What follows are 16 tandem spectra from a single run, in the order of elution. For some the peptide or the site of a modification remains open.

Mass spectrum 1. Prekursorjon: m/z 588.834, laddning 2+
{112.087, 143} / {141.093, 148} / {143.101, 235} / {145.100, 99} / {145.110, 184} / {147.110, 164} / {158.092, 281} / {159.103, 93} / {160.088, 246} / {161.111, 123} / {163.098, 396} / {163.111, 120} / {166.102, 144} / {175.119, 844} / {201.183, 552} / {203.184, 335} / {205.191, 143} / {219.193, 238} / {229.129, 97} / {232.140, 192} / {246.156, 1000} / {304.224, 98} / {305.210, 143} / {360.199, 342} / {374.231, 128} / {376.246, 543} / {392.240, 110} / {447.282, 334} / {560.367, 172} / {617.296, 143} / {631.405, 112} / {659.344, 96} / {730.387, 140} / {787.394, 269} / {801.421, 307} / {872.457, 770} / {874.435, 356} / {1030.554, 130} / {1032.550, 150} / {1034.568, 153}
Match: [iTRAQ8plex]-AALAAN[Deamidated]NAR, probability 75% / [iTRAQ8plex]-AALAANN[Deamidated]AR, probability 25%
Species: Microcystis aeruginosa
Observed mass: 1175.653 Da
Matched peaks for the leading candidate: 175.119 y(1), 246.156 y(2), 360.199 y(3), 617.296 y(6), 730.387 y(7), 801.421 y(8), 376.246 b(1), 447.282 b(2), 560.367 b(3), 631.405 b(4), 158.092 y(1)-NH3, 229.129 y(2)-NH3, 112.087 imm R-NH3, 305.210 intact tag

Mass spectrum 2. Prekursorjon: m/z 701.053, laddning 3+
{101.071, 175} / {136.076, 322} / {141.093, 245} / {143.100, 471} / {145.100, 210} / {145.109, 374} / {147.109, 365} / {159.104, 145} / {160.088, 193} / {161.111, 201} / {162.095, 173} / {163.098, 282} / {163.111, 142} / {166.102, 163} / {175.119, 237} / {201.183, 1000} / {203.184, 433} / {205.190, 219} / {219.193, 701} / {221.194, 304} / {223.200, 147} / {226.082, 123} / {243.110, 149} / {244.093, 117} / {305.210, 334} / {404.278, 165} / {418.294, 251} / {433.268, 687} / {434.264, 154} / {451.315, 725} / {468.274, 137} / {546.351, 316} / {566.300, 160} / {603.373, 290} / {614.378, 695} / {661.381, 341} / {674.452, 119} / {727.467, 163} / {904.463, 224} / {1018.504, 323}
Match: [iTRAQ8plex]-QLDQDNLNQIYK[iTRAQ8plex] with an M+1 precursor, probability 80% / [iTRAQ8plex]-QLDQDNLN[Deamidated]QIYK[iTRAQ8plex], probability 15%
Species: Microcystis aeruginosa
Observed mass: 2100.137 Da (M+1 peak)
Matched peaks for the leading candidate: 451.315 y(1), 614.378 y(2), 727.467 y(3), 433.268 b(1), 546.351 b(2), 661.381 b(3), 904.463 b(5), 1018.504 b(6), 101.071 imm Q, 136.076 imm Y, 305.210 intact tag

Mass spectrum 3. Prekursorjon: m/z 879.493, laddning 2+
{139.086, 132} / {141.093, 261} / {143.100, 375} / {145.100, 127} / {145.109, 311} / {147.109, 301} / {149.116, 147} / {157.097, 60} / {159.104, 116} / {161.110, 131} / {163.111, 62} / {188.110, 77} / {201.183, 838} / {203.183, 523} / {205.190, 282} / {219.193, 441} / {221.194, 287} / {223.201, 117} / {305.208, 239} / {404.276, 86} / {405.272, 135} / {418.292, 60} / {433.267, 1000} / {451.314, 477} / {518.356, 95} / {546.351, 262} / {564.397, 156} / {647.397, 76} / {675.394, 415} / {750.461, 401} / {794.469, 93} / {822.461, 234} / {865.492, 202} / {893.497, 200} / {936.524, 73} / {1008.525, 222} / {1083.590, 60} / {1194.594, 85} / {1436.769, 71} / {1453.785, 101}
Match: [iTRAQ8plex]-QLFEQ[Deamidated]Q[Deamidated]NIK[iTRAQ8plex], probability 25% / [iTRAQ8plex]-QLFEQQ[Deamidated]N[Deamidated]IK[iTRAQ8plex], probability 25% / [iTRAQ8plex]-QLFEQ[Deamidated]QN[Deamidated]IK[iTRAQ8plex], probability 25% / [iTRAQ8plex]-QLEFQ[Deamidated]Q[Deamidated]NIK[iTRAQ8plex], probability 20%
Observed mass: 1756.971 Da
Matched peaks for the leading candidate: 451.314 y(1), 564.397 y(2), 936.524 y(5), 433.267 b(1), 546.351 b(2), 822.461 b(4), 1194.594 b(7), 405.272 a(1), 518.356 a(2), 794.469 a(4), 305.208 intact tag

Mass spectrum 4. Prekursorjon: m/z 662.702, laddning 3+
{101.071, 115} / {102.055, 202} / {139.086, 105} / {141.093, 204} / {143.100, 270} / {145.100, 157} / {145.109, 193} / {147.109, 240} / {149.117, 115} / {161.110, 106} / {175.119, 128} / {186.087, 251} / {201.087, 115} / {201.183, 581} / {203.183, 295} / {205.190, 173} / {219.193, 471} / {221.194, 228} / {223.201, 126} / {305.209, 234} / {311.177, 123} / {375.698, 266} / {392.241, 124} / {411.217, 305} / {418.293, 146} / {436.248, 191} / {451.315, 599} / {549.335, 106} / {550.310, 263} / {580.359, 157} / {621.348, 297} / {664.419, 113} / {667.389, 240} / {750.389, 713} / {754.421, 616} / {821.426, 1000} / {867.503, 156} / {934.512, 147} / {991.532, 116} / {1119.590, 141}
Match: LAQTRPTAVNLFWAIER, probability 35%
Observed mass: 1985.084 Da
Matched peaks: 175.119 y(1), 821.426 y(6), 411.217 y(6)^2+, 934.512 y(7), 667.389 b(6), 101.071 imm Q, 102.055 imm E

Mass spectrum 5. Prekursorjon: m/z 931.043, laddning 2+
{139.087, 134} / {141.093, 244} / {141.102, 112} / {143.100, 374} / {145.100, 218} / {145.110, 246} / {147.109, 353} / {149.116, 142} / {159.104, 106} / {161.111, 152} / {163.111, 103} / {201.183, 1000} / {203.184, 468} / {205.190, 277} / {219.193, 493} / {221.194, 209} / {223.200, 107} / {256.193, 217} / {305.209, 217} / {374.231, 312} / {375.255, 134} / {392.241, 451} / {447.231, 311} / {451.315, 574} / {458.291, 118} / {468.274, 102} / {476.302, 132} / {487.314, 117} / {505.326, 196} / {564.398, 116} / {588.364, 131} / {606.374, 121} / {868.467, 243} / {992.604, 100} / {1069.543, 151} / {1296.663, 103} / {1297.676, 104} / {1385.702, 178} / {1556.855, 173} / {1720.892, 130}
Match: [iTRAQ8plex]-SLTFDSGGLNIK[iTRAQ8plex] with an M+1 precursor, probability 99%
Elemental formula: C69[13C]14H138N20[15N]2O25
Share of listed intensity explained: 29%
Species: Microcystis aeruginosa
Observed mass: 1860.071 Da (M+1 peak)
Matched peaks: 451.315 y(1), 564.398 y(2), 992.604 y(7), 392.241 b(1), 505.326 b(2), 606.374 b(3), 868.467 b(5), 1069.543 b(8), 1296.663 b(10), 487.314 b(2)-H2O, 588.364 b(3)-H2O, 305.209 intact tag, 1297.676 b(10) isotope

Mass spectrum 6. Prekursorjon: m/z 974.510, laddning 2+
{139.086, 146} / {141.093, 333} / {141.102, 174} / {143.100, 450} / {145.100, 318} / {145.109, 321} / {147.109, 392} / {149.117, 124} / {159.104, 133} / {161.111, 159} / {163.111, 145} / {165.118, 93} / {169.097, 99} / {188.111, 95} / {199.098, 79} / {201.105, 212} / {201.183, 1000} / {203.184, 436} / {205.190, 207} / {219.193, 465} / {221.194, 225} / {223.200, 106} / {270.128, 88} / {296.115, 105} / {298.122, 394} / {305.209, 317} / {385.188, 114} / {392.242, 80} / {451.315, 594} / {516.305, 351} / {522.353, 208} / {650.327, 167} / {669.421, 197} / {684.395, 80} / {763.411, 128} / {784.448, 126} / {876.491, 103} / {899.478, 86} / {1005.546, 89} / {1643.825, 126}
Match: [iTRAQ8plex]-PNPAFSMDDFAK[iTRAQ8plex], probability 99%
Elemental formula: C74[13C]14H134N20[15N]2O25S
Share of listed intensity explained: 22%
Species: Microcystis aeruginosa
Observed mass: 1947.005 Da
Matched peaks: 451.315 y(1), 522.353 y(2), 669.421 y(3), 784.448 y(4), 899.478 y(5), 516.305 b(2), 684.395 b(4), 305.209 intact tag

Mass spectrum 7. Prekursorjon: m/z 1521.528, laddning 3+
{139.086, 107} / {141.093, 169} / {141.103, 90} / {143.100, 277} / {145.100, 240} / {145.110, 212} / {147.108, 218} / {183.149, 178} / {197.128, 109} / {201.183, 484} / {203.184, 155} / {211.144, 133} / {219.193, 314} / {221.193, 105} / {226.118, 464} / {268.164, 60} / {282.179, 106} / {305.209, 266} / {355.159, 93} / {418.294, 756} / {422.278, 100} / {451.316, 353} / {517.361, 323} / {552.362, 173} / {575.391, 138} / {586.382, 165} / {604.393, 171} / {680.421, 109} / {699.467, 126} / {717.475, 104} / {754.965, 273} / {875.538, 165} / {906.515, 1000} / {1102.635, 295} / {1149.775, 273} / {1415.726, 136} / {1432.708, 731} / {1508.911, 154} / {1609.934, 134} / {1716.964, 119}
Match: [iTRAQ8plex]-IVSIK[iTRAQ8plex]PFN[Deamidated]GIAPVATVSSASTPQPIAQSSPVPEQTK[iTRAQ8plex] with an M+2 precursor, probability 90%
Elemental formula: C184[13C]21H339N50[15N]3O62
Share of listed intensity explained: 62%
Species: Microcystis aeruginosa
Observed mass: 4561.562 Da (M+2 peak)
Matched peaks: 451.316 y(1), 552.362 y(2), 680.421 y(3), 906.515 y(5), 1102.635 y(7), 418.294 b(1), 517.361 b(2), 604.393 b(3), 717.475 b(4), 1149.775 b(5), 575.391 b(5)^2+, 1508.911 b(8), 754.965 b(8)^2+, 875.538 b(11)^2+, 586.382 b(3)-H2O, 699.467 b(4)-H2O, 183.149 internal PI-CO, 197.128 internal PV, 211.144 internal PI, 226.118 internal PQ, 268.164 internal APV, 282.179 internal IAP, 355.159 internal PEQ, 305.209 intact tag

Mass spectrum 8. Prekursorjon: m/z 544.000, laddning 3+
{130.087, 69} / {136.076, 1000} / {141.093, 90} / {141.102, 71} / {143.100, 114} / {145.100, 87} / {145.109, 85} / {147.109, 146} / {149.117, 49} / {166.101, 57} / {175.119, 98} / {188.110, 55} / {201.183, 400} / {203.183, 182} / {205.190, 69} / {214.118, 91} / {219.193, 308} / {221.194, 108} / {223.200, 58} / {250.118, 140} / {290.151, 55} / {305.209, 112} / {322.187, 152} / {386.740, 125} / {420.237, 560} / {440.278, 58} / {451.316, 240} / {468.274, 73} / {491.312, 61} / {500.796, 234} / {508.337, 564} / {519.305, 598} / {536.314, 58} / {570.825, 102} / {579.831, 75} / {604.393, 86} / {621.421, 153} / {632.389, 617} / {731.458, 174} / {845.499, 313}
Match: [iTRAQ8plex]-DVLVNYLGK[iTRAQ8plex] with an M+1 precursor, probability 99%
Elemental formula: C61[13C]14H125N17[15N]2O20
Share of listed intensity explained: 59%
Species: Microcystis aeruginosa
Observed mass: 1628.978 Da (M+1 peak)
Matched peaks: 451.316 y(1), 508.337 y(2), 621.421 y(3), 420.237 b(1), 519.305 b(2), 632.389 b(3), 731.458 b(4), 845.499 b(5), 491.312 a(2), 604.393 a(3), 214.118 internal VN, 136.076 imm Y, 305.209 intact tag

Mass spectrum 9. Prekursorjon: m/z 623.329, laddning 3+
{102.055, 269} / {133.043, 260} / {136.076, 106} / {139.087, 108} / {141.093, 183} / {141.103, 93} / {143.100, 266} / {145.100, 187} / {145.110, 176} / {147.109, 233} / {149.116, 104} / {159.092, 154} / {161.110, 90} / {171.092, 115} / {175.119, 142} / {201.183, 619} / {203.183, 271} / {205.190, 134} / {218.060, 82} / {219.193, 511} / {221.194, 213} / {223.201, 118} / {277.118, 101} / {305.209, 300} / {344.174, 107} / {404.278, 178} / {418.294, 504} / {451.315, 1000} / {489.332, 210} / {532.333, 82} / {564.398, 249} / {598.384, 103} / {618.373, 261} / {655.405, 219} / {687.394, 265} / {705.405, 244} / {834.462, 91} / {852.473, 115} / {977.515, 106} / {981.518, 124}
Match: [iTRAQ8plex]-LAESFEAC[Carbamidomethyl]GFK[iTRAQ8plex] with an M+1 precursor, probability 99%
Elemental formula: C70[13C]14H131N19[15N]2O24S
Share of listed intensity explained: 46%
Species: Microcystis aeruginosa
Observed mass: 1866.965 Da (M+1 peak)
Matched peaks: 451.315 y(1), 598.384 y(2), 655.405 y(3), 418.294 b(1), 489.332 b(2), 618.373 b(3), 705.405 b(4), 852.473 b(5), 981.518 b(6), 687.394 b(4)-H2O, 834.462 b(5)-H2O, 102.055 imm E, 133.043 imm C(cam), 305.209 intact tag

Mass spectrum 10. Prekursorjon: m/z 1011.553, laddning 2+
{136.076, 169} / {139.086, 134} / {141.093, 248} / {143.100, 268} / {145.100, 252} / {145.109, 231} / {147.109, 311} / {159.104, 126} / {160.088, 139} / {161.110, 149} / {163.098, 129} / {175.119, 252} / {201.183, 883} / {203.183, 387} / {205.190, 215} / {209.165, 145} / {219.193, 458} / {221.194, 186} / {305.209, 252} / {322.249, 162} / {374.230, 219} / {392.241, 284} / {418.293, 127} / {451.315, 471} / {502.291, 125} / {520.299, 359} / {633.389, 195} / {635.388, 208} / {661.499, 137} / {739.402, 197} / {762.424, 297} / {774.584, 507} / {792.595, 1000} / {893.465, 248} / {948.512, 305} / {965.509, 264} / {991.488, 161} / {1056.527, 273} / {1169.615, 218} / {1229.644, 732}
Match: [iTRAQ8plex]-SQIEMYLIC[Carbamidomethyl]QK[iTRAQ8plex] with an M+1 precursor, probability 99%
Elemental formula: C75[13C]14H149N21[15N]2O25S2
Share of listed intensity explained: 27%
Species: Microcystis aeruginosa
Observed mass: 2021.091 Da (M+1 peak)
Matched peaks: 451.315 y(1), 739.402 y(3), 392.241 b(1), 520.299 b(2), 633.389 b(3), 762.424 b(4), 893.465 b(5), 1056.527 b(6), 1169.615 b(7), 502.291 b(2)-H2O, 136.076 imm Y, 305.209 intact tag

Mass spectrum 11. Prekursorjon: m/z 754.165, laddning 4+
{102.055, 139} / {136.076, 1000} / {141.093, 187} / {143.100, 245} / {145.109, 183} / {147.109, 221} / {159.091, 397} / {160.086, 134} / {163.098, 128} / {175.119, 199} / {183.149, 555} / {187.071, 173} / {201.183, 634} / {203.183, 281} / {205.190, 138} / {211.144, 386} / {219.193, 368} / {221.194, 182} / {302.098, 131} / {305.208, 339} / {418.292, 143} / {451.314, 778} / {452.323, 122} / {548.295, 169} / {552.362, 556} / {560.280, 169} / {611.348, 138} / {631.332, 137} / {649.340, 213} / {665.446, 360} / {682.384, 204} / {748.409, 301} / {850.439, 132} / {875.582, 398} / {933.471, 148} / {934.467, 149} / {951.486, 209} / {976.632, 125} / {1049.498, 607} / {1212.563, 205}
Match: [iTRAQ8plex]-GGETVGEDYLPLGNTEVTPIITK[iTRAQ8plex] with an M+2 precursor, probability 90% / [iTRAQ8plex]-GGETVGEDYLPLGN[Deamidated]TEVTPIITK[iTRAQ8plex] with an M+1 precursor, probability 5%
Elemental formula: C120[13C]14H219N31[15N]2O44
Share of listed intensity explained: 60%
Species: Microcystis aeruginosa
Observed mass: 3012.631 Da (M+2 peak)
Matched peaks for the leading candidate: 451.314 y(1), 552.362 y(2), 665.446 y(3), 875.582 y(5), 976.632 y(6), 548.295 b(3), 649.340 b(4), 748.409 b(5), 934.467 b(7), 1049.498 b(8), 1212.563 b(9), 631.332 b(4)-H2O, 183.149 internal LP-CO, 187.071 internal GE, 211.144 internal LP, 302.098 internal GED, 102.055 imm E, 136.076 imm Y, 305.208 intact tag

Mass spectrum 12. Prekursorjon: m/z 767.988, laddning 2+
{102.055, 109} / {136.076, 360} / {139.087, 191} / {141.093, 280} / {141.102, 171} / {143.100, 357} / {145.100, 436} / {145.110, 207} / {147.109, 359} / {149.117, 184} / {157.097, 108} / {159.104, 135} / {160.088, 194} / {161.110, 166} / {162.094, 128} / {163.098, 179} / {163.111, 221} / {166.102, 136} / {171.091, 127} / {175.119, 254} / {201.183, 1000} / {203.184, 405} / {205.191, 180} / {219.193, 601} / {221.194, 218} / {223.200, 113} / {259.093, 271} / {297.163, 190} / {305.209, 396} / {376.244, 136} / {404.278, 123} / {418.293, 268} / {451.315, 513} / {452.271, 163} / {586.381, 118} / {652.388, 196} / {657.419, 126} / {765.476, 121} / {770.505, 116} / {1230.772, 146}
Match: [iTRAQ8plex]-PLAAIIGGSK[iTRAQ8plex], probability 85%
Elemental formula: C56[13C]14H123N17[15N]2O18
Share of listed intensity explained: 16%
Species: Microcystis aeruginosa
Observed mass: 1533.961 Da
Matched peaks: 451.315 y(1), 652.388 y(4), 765.476 y(5), 586.381 b(3), 657.419 b(4), 770.505 b(5), 305.209 intact tag

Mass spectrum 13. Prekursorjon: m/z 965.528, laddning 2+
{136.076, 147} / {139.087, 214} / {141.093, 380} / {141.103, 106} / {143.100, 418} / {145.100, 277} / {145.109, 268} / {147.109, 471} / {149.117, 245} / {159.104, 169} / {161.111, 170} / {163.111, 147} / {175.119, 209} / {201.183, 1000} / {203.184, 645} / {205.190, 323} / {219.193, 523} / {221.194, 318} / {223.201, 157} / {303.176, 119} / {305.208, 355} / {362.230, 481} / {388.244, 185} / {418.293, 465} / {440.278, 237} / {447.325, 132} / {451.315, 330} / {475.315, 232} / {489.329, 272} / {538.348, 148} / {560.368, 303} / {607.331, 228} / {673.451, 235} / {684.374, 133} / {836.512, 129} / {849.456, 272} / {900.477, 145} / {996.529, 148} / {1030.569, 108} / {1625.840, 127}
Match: [iTRAQ8plex]-TNSIEFFTFSK[iTRAQ8plex] with an M+1 precursor, probability 80%
Observed mass: 1929.041 Da (M+1 peak)
Matched peaks: 451.315 y(1), 538.348 y(2), 607.331 b(3), 849.456 b(5), 996.529 b(6), 305.208 intact tag

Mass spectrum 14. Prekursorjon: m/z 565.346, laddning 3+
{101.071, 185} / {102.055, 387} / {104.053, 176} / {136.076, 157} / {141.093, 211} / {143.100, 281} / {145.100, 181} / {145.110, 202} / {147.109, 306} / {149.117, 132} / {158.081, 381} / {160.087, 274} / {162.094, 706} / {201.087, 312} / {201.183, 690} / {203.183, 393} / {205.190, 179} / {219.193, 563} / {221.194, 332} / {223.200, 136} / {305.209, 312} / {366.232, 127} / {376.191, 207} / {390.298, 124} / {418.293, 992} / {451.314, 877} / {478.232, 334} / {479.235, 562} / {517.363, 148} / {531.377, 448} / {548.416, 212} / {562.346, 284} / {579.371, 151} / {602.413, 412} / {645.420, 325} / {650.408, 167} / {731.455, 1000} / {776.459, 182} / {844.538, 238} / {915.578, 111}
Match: [iTRAQ8plex]-LLAELAEAQK[iTRAQ8plex], probability 75%
Observed mass: 1693.016 Da
Matched peaks: 451.314 y(1), 579.371 y(2), 650.408 y(3), 418.293 b(1), 531.377 b(2), 602.413 b(3), 731.455 b(4), 844.538 b(5), 915.578 b(6), 562.346 y(2)-NH3, 390.298 a(1), 101.071 imm Q, 102.055 imm E, 305.209 intact tag

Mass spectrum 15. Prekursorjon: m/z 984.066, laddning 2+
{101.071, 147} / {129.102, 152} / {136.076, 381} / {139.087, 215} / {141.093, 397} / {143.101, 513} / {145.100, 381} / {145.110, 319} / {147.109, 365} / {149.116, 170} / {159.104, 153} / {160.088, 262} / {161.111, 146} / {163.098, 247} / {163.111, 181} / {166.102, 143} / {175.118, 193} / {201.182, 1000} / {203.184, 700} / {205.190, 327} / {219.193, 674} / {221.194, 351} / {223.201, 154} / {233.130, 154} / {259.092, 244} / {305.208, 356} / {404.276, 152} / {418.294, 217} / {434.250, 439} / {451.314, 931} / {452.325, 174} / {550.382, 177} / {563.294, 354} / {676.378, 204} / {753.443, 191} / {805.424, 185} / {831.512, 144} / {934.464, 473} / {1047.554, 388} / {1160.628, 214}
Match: [iTRAQ8plex]-Q[Deamidated]ELEELIQQVK[iTRAQ8plex] with an M+1 precursor, probability 85%
Elemental formula: C73[13C]14H148N20[15N]2O28
Share of listed intensity explained: 31%
Species: Microcystis aeruginosa
Observed mass: 1966.117 Da (M+1 peak)
Matched peaks: 451.314 y(1), 550.382 y(2), 434.250 b(1), 563.294 b(2), 676.378 b(3), 805.424 b(4), 934.464 b(5), 1047.554 b(6), 1160.628 b(7), 101.071 imm Q, 305.208 intact tag

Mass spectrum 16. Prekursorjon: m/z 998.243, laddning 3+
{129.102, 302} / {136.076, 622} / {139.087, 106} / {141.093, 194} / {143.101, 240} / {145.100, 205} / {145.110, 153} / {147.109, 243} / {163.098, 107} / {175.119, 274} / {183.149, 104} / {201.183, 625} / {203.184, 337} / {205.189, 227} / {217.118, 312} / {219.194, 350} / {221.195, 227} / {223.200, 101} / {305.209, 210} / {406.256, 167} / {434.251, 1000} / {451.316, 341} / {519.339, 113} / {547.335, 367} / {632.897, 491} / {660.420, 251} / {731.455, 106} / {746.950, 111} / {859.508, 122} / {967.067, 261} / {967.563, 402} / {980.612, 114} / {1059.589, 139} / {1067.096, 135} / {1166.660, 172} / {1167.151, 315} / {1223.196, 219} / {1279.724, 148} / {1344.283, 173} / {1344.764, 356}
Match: [iTRAQ8plex]-EILAQAEPITEIDRQPVNILLVGR with an M+1 precursor, probability 90%
Elemental formula: C126[13C]7H227N36[15N]O40
Share of listed intensity explained: 46%
Species: Microcystis aeruginosa
Observed mass: 2991.707 Da (M+1 peak)
Matched peaks: 175.119 y(1), 980.612 y(9), 632.897 y(11)^2+, 746.950 y(13)^2+, 967.067 y(17)^2+, 1067.096 y(19)^2+, 1166.660 y(21)^2+, 1223.196 y(22)^2+, 1279.724 y(23)^2+, 434.251 b(1), 547.335 b(2), 660.420 b(3), 731.455 b(4), 859.508 b(5), 1059.589 b(7), 406.256 a(1), 519.339 a(2), 305.209 intact tag, 967.563 y(17)^2+ isotope

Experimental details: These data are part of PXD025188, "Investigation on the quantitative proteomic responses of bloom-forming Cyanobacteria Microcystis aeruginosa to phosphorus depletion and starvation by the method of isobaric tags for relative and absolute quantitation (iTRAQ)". Source species: Microcystis aeruginosa. The study asks how phosphorus limitation changes the proteome of the bloom-forming cyanobacterium Microcystis aeruginosa FACHB-905 and its microcystin production. Cultures were grown for 7 days at 5.4, 0.054 or 0 mg/L phosphorus, and biological replicates were combined in one 8-plex iTRAQ experiment. The runs are the 15 SCX fractions of that single labelled mixture. Sample conditions: strain: FACHB-905; material: cells; medium: BG-11 with varied phosphorus; time: 7 days; mixed conditions: phosphorus 5.4 mg/L (2 replicates), 0.054 mg/L (3 replicates), 0 mg/L (3 replicates); fraction: SCX fraction 6. The sample was digested using trypsin. Run on Q Exactive HF, fragmented with HCD.